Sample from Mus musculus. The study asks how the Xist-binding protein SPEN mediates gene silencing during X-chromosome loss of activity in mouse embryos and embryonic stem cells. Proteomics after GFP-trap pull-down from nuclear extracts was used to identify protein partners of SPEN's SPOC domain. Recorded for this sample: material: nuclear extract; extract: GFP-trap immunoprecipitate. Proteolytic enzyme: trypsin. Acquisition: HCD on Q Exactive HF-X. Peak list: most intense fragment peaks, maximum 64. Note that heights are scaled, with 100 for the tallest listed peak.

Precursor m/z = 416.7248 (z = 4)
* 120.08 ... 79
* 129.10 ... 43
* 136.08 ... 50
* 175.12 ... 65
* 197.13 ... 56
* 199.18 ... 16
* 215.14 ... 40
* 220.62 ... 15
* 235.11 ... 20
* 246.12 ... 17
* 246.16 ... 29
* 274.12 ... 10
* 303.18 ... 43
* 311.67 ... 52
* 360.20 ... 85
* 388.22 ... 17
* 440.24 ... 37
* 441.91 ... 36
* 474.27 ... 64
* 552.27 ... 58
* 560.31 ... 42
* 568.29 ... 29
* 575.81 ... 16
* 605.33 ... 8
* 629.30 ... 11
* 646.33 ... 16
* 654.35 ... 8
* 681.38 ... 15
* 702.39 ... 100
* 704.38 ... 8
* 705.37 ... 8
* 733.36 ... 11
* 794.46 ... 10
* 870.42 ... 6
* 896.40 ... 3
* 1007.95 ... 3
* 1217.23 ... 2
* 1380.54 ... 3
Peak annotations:
y(1) 175.12
y(2) 303.18
y(3) 440.24
y(3)^2+ 220.62
y(4) 568.29
y(5) 681.38
y(6) 794.46
b(5) 646.33
b(6) 733.36
b(7) 870.42
b(5)-NH3 629.30
a(2) 235.11
a(6) 705.37
imm F 120.08
Match: DFRLNSHLIQHQR
Estimated confidence: very strong, 99%
Modifications: none
Precursor error: -0.1 ppm
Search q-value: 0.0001
Protein's organism: Mus musculus
Observed mass: 1662.870 Da
Stretches of unproven order: D1-N5